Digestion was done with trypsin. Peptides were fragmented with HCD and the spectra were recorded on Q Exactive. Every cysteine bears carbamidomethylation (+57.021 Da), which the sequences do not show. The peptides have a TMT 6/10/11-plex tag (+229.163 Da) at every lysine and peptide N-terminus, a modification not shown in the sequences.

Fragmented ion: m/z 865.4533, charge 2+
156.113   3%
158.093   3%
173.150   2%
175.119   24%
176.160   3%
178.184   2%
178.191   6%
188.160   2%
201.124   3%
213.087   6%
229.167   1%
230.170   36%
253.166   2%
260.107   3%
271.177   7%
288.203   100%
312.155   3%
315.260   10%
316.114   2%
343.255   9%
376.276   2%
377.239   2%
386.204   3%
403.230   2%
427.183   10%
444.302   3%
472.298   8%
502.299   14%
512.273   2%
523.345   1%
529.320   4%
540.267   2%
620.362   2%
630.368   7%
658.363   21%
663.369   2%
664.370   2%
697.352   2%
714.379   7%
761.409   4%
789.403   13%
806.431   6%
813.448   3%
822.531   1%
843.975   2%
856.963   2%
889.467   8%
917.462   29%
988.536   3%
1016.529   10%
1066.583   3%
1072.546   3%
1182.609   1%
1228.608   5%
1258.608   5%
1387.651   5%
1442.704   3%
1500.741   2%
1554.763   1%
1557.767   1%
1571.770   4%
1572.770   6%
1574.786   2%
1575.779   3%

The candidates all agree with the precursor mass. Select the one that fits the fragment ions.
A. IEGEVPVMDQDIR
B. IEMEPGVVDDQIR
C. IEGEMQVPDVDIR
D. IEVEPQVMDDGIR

C. The matched b and y ions number 11 for A, 7 for B, 18 for C and 7 for D.

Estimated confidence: 99%
Peak identities: 175.119 -> y1 | 288.203 -> y2 | 403.230 -> y3 | 502.299 -> y4 | 714.379 -> y6 | 813.448 -> y7 | 1072.546 -> y9 | 1258.608 -> y11 | 1387.651 -> y12 | 343.255 -> b1 | 472.298 -> b2 | 529.320 -> b3 | 658.363 -> b4 | 789.403 -> b5 | 917.462 -> b6 | 1016.529 -> b7 | 1228.608 -> b9 | 1442.704 -> b11 | 158.093 -> y1-NH3 | 271.177 -> y2-NH3 | 386.204 -> y3-NH3 | 697.352 -> y6-NH3 | 315.260 -> a1 | 444.302 -> a2 | 630.368 -> a4 | 761.409 -> a5 | 889.467 -> a6 | 988.536 -> a7 | 213.087 -> int. PD | 260.107 -> int. MQ | 312.155 -> int. VPD | 316.114 -> int. EGE | 427.183 -> int. PDVD | 540.267 -> int. PDVDI | 230.170 -> tag ion